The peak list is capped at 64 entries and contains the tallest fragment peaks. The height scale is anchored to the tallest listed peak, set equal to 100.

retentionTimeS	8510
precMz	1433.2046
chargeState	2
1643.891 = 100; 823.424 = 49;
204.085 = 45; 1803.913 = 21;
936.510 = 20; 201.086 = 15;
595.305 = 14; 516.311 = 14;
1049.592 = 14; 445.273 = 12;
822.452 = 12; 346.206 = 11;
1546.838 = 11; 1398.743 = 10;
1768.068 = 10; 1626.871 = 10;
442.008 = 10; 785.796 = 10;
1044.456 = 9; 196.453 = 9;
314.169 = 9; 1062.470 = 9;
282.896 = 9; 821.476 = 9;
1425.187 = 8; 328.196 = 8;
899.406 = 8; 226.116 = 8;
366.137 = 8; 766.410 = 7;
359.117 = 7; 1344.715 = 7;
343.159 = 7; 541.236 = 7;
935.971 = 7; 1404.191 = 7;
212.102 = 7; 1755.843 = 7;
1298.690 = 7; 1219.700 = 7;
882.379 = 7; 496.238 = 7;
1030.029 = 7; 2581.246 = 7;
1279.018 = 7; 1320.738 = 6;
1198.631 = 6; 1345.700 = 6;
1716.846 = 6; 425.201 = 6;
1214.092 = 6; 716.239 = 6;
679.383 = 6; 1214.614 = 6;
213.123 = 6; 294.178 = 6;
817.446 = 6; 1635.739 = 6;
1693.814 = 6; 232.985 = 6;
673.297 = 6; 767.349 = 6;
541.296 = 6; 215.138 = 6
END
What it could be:
* EAILNDENYC[+57.0215]PPETAVLLGSYAVQAK (confidence 99%)
Formula: C126H197N31O43S; Explained intensity: 58%; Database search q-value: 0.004; Protein: Radixin-like (LOC115577265, A0A671W4A2); Taxon: Sparus aurata; Order not fixed by the main ion series: E1-A2, L4-N5, D6-N8, P12-E13, A15-V16, S20-Y21, Q24-K26
Peak labels: 346.206 = y3; 445.273 = y4; 516.311 = y5; 766.410 = y7; 823.424 = y8; 936.510 = y9; 1049.592 = y10; 1219.700 = y12; 1320.738 = y13; 1546.838 = y15; 1643.891 = y16; 822.452 = y16^2; 1803.913 = y17; 201.086 = b2; 314.169 = b3; 541.296 = b5; 899.406 = b8; 1062.470 = b9; 328.196 = y3-H2O; 1626.871 = y16-NH3; 767.349 = b7-H2O; 882.379 = b8-NH3; 1044.456 = b9-H2O; 343.159 = LND internal; 359.117 = NDE internal; 425.201 = PPET internal; 496.238 = PPETA internal; 595.305 = PPETAV internal

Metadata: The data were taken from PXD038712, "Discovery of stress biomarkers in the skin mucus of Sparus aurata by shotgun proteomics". The sample originates from Sparus aurata. Sample conditions: material: skin mucus; treatment: hypoxia. Enzyme used for proteolysis: trypsin. Instrument of acquisition: Q Exactive.